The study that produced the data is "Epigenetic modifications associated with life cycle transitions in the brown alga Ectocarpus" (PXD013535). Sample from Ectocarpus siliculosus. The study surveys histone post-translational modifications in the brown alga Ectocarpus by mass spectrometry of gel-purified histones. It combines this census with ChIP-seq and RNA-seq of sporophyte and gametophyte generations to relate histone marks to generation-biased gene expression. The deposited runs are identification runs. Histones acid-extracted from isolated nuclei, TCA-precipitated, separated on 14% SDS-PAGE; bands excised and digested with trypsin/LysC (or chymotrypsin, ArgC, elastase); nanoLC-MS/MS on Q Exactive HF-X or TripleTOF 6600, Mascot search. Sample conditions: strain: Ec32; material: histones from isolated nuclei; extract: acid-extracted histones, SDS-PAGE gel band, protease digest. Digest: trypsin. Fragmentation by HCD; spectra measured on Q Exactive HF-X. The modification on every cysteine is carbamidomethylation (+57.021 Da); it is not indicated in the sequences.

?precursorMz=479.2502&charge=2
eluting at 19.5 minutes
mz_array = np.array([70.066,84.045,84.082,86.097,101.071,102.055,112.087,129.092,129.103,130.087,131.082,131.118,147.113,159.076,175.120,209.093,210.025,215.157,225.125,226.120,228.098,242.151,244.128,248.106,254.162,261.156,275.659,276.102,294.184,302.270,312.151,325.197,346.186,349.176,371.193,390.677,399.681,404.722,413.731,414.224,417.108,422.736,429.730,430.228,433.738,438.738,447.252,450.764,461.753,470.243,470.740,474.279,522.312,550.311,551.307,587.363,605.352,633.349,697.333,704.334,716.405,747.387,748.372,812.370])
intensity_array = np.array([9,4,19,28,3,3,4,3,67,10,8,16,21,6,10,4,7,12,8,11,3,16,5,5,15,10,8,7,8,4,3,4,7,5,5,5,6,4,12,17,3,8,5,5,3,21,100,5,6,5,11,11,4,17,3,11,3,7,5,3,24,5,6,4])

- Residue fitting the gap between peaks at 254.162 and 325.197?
  The spacing of 71.035 matches alanine (A), whose residue mass is 71.037.

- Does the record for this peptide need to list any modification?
  Yes, it carries oxidation on M6.

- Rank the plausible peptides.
  PRAPQM[Oxidation]NK [0.99]

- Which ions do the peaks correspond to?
  * 147.113 = y1
* 261.156 = y2
* 704.334 = y6
* 254.162 = b2
* 325.197 = b3
* 550.311 = b5
* 275.659 = b5 2+
* 349.176 = b6 2+
* 129.103 = y1-H2O
* 130.087 = y1-NH3
* 244.128 = y2-NH3
* 633.349 = b6-CH4SO
* 747.387 = b7-CH4SO
* 522.312 = a5
* 447.252 = precursor-CH4SO 2+
* 470.243 = precursor-H2O 2+
* 470.740 = precursor-NH3 2+
* 70.066 = P immonium
* 84.045 = Q-NH3 immonium
* 84.082 = K-NH3 immonium
* 101.071 = Q immonium
* 112.087 = R-NH3 immonium

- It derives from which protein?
  Large ribosomal subunit protein uL23 N-terminal domain-containing protein (Esi_0184_0026, D7FP15), residues 54 to 61.

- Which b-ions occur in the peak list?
  b2, b3, b5 and b6.